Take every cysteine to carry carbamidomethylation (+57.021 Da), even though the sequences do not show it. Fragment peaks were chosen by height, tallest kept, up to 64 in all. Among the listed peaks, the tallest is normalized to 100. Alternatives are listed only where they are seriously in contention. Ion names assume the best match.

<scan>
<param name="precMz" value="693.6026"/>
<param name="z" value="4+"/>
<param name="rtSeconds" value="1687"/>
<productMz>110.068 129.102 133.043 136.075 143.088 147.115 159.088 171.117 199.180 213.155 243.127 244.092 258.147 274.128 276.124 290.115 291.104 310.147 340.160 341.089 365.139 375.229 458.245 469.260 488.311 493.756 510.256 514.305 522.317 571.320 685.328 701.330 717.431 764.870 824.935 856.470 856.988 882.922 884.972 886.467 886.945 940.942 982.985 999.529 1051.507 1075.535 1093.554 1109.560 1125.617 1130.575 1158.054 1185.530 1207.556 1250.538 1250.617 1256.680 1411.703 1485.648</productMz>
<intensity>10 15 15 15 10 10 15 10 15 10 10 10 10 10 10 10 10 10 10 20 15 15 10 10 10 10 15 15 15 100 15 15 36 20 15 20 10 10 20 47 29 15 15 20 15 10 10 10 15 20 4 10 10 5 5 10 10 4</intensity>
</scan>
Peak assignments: 110.068 is imm. H, 133.043 is imm. C(cam), 510.256 is y13^3, 571.320 is y5, 701.330 is b18^3, 764.870 is y13^2, 886.467 is b8, 886.945 is y15^2, 982.985 is b17^2, 999.529 is b9, 1051.507 is b18^2, 1130.575 is b10
Ranked matches:
* SKEIEGEIIMIFGCKDNHVPLEGR - 90%
Elemental formula: C120H195N33O38S2
Bond coverage: 7 of 23
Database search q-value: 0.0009

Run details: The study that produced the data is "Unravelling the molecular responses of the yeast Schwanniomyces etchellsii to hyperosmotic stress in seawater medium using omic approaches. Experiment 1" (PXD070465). Experimental condition: organism: Schwanniomyces etchellsii; strain: CECT 11406; material: yeast cells. Proteolysis: trypsin. Measured on TripleTOF 6600+.